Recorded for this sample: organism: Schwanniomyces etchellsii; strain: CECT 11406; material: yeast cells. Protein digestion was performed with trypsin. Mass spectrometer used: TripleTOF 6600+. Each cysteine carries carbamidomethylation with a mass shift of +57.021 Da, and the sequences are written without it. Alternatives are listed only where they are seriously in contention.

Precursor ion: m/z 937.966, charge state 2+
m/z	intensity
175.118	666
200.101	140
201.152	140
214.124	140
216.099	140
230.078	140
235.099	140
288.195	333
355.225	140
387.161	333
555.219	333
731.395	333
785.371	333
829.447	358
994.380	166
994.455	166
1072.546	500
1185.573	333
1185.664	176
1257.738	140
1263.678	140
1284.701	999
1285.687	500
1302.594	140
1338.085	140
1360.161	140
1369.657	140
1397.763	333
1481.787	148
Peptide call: ESCTIVLNEVNNDVIR 0.90
Formula: C77H131N23O29S | Bonds covered: 5 of 15 | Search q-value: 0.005 | Neutral mass: 1873.917 Da
Fragment matches:
m/z 1284.701: y11
m/z 175.118: y1
m/z 1072.546: y9
m/z 829.447: y7
m/z 785.371: b7-H2O
m/z 1397.763: y12
m/z 1481.787: y13-NH3
m/z 230.078: int ND